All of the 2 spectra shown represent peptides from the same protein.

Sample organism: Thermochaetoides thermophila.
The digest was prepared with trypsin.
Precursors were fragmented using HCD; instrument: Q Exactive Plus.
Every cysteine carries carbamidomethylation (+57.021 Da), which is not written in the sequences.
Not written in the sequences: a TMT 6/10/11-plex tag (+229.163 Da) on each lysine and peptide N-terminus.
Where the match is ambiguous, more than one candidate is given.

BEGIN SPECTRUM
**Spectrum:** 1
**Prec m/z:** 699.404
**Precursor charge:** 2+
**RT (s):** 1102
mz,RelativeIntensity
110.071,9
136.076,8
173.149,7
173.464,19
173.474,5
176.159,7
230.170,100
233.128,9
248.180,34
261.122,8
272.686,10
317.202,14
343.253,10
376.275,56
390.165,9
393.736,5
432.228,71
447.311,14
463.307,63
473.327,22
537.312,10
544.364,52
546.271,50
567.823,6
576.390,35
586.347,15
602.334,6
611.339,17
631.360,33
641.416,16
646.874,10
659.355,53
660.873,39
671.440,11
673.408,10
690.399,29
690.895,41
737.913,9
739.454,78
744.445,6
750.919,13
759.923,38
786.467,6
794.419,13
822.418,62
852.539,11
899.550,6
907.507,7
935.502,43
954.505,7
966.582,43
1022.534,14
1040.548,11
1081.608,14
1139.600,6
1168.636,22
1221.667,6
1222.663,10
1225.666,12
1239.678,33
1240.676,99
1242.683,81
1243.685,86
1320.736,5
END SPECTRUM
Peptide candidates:
1. SDNIYISK	99%
Fragment assignments: y1 = 376.275; y2 = 463.307; y3 = 576.390; y4 = 739.454; y5 = 852.539; y6 = 966.582; y7 = 1081.608; b1 = 317.202; b2 = 432.228; b3 = 546.271; b4 = 659.355; b5 = 822.418; b6 = 935.502; b7 = 1022.534; a4 = 631.360; a5 = 794.419; a6 = 907.507; prec-H2O++ = 690.399; prec-NH3++ = 690.895; imm Y = 136.076; whole tag = 230.170

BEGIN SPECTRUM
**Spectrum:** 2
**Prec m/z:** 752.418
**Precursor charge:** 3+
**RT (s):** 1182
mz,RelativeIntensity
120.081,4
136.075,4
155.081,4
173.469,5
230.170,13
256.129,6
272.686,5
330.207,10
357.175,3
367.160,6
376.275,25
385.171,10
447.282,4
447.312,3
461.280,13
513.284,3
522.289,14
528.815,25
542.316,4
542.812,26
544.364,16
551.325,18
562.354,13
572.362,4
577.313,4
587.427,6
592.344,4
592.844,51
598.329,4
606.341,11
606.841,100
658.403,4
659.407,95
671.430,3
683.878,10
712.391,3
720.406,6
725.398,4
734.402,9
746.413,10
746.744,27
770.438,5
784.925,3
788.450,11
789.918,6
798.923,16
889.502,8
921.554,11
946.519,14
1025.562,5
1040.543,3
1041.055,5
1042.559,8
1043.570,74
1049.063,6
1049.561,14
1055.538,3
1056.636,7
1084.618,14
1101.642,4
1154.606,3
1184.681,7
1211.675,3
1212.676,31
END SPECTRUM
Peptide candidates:
1. KYGNYQPGTEPWK	99%
Fragment assignments: y1 = 376.275; y2 = 562.354; y3 = 659.407; y3++ = 330.207; y4 = 788.450; y5 = 889.502; y6 = 946.519; y7 = 1043.570; y7++ = 522.289; b1 = 587.427; b4 = 921.554; b4++ = 461.280; b5 = 1084.618; b5++ = 542.812; b6 = 1212.676; b6++ = 606.841; b8++ = 683.878; b9++ = 734.402; b10++ = 798.923; y4-H2O = 770.438; y7-H2O = 1025.562; y7-H2O++ = 513.284; y8-NH3 = 1154.606; y8-H2O++ = 577.313; b6-NH3++ = 598.329; b9-H2O++ = 725.398; b10-H2O++ = 789.918; a6 = 1184.681; prec-H2O+++ = 746.413; prec-NH3+++ = 746.744; int PG = 155.081; int PGT = 256.129; int PGTE = 385.171; imm Y = 136.075; whole tag = 230.170

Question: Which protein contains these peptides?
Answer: Rab GDP dissociation inhibitor (CTHT_0029670, G0S8F2, Chaetomium thermophilum).

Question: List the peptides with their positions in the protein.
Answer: KYGNYQPGTEPWK (58-70), SDNIYISK (417-424).

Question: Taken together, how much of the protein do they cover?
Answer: Out of 465 residues, 21; that is 5%.